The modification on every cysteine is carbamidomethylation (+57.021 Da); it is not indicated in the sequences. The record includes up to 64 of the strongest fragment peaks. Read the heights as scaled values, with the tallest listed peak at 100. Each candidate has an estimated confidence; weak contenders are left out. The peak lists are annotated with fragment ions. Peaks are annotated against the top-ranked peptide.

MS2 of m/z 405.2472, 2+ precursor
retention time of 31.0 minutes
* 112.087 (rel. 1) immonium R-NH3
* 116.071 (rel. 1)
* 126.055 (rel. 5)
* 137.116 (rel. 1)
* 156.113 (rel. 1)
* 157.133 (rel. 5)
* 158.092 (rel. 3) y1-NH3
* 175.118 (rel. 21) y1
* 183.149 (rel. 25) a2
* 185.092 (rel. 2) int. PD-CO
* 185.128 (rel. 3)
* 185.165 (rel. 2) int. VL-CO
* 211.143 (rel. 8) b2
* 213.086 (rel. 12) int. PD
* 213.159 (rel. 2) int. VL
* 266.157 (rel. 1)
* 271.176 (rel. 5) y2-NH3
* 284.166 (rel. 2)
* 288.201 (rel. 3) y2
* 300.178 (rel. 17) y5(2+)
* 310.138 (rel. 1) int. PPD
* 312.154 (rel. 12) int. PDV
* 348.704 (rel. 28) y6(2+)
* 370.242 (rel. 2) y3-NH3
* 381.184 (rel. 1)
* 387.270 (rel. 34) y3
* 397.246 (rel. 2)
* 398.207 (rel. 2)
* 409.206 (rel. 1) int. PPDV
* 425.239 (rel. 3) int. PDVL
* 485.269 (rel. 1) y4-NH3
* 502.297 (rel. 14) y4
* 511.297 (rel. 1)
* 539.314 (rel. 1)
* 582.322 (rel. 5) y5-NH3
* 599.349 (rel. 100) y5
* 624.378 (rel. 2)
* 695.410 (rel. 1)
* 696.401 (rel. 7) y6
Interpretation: LPPDVLR
Probability: 0.99
Runners-up: nothing close
Modified residues: none | Theoretical neutral mass: 808.4807 Da | Share of listed intensity explained: 91% | Bonds covered: 6 of 6 | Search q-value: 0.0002 | Taxon: Homo sapiens | Neutral mass: 808.480 Da

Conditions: Sample from Homo sapiens. Conditions of this sample: strain: HEK293T; material: nuclear extract pull-down; extract: mononucleosome pull-down, in-gel digest; bait: H2AK119ub1 mononucleosome and unmodified H2A mononucleosome mixed. Proteolytic enzyme: trypsin. MS instrument: Q Exactive | fragmentation: HCD.